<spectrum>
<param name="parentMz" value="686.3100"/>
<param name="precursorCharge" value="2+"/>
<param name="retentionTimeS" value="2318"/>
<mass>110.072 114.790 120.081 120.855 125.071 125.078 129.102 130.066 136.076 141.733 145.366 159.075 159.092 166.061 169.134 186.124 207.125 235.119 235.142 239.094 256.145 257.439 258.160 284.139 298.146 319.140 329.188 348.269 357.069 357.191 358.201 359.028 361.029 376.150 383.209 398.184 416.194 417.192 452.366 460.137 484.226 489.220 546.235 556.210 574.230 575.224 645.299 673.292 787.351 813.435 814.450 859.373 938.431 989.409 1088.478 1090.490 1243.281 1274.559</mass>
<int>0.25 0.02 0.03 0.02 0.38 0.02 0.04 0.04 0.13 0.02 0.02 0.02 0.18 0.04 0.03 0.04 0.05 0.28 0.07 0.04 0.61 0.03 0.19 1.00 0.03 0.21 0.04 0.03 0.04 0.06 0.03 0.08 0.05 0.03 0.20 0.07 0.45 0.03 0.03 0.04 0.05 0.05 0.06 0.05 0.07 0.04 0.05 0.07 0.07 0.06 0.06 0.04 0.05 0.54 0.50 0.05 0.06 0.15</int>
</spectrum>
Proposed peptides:
* PWVSDFSHPHY 99%
Elemental formula: C66H82N16O17 | Calculated mass: 1370.6044 Da | Mass error: +0.8 ppm | Bonds covered: 6 of 10 | From protein: Cytosolic non-specific dipeptidase (CNDP2, Q96KP4) | Location: 384-394 | Taxon: Homo sapiens | Measured neutral mass: 1370.605 Da | Residues the ladder does not order: S4-D5, F6-H8, H10-Y11
Fragment assignments: y2 at 319.14 | y3 at 416.19 | y6 at 787.35 | y8 at 989.41 | y9 at 1088.48 | y10 at 1274.56 | b2 at 284.14 | b3 at 383.21 | y3-H2O at 398.18 | a2 at 256.15 | int HP-CO at 207.13 | int HP at 235.12 | imm H at 110.07 | imm F at 120.08 | imm Y at 136.08 | imm W at 159.09

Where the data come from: The analysed material came from Homo sapiens. Method used for fragmentation: HCD.